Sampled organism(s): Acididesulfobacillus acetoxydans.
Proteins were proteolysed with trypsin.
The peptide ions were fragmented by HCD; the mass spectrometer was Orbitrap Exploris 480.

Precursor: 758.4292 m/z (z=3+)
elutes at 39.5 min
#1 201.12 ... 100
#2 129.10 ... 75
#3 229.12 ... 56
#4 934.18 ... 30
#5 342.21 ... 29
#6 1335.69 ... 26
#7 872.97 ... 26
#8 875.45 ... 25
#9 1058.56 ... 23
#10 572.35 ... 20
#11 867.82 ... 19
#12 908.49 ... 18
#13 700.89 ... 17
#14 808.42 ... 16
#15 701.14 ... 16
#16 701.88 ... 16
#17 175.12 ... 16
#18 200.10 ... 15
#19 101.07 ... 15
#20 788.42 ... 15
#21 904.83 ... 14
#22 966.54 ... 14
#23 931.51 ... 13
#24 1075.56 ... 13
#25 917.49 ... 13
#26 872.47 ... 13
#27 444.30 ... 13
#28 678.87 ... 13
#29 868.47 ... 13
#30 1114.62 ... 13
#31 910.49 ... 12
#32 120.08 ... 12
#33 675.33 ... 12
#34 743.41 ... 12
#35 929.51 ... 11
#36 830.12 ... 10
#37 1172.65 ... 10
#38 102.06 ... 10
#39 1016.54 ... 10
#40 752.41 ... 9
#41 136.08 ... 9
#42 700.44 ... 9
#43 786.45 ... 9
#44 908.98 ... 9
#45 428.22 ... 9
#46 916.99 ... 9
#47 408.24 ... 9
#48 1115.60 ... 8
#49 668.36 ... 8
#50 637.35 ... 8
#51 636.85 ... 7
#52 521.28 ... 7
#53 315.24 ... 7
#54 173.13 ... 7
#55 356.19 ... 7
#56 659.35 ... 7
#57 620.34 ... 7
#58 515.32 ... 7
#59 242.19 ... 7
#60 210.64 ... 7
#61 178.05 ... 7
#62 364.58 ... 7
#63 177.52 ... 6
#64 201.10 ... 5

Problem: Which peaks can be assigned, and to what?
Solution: 175.12 = y1 +R, 675.33 = y5, 788.42 = y6 +L, 875.45 = y7 +S, 1075.56 = y9 +TV, 1335.69 = y11 +PY, 668.36 = y11 2+, 916.99 = y15 2+, 966.54 = y16 2+ +V, 229.12 = b2 +DL, 342.21 = b3 +L, 659.35 = y11-H2O 2+, 908.49 = y15-NH3 2+, 201.12 = a2, 101.07 = imm. Q, 102.06 = imm. E, 136.08 = imm. Y, 917.49 = y15 2+ isotope

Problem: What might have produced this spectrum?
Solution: DLLVQQLKPYTVSLEELER
Chance of being right: 0.90
Not ruled out: none found

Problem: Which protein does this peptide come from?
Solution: Molybdopterin oxidoreductase Fe4S4 domain protein (DEACI_1011, A0A8S0W260), residues 540 to 558.